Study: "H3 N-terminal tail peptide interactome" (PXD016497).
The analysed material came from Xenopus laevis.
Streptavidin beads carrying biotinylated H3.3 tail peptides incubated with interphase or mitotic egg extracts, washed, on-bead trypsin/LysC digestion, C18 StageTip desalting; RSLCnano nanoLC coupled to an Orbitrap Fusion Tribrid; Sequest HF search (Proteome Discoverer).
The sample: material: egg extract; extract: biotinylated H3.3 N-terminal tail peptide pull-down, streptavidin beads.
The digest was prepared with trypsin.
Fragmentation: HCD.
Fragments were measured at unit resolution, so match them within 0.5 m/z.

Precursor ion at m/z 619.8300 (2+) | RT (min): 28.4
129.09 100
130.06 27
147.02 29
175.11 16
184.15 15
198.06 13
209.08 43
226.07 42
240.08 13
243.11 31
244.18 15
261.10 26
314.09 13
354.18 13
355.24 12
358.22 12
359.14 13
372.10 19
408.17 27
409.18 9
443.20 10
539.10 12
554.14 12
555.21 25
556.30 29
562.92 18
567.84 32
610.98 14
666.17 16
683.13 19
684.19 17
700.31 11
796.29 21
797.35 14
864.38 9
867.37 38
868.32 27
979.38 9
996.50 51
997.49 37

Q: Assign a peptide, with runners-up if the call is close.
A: NKEAIQFFNK
Reliability: 99%

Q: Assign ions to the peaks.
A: 147.02: y1 +K, 261.10: y2 +N, 408.17: y3 +F, 555.21: y4 +F, 683.13: y5 +Q, 796.29: y6 +I, 867.37: y7 +A, 996.50: y8 +E, 562.92: y9²⁺ +K, 243.11: b2 +NK, 372.10: b3 +E, 443.20: b4 +A, 556.30: b5 +I, 129.09: y1-H2O, 979.38: y8-NH3, 226.07: b2-NH3, 354.18: b3-H2O, 610.98: precursor-H2O²⁺, 409.18: y3+i, 797.35: y6+i, 868.32: y7+i, 997.49: y8+i

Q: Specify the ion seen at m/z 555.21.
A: The peak at m/z 555.21 belongs to y4, i.e. the last 4 residues (FFNK), charge 1+.

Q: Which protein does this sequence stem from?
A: Stress-induced-phosphoprotein 1 (stip1, Q7ZWU1), residues 316 to 325 (not unique: other genes encoding it, 1).

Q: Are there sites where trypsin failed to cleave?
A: Yes, 1; the enzyme did not cut after K2.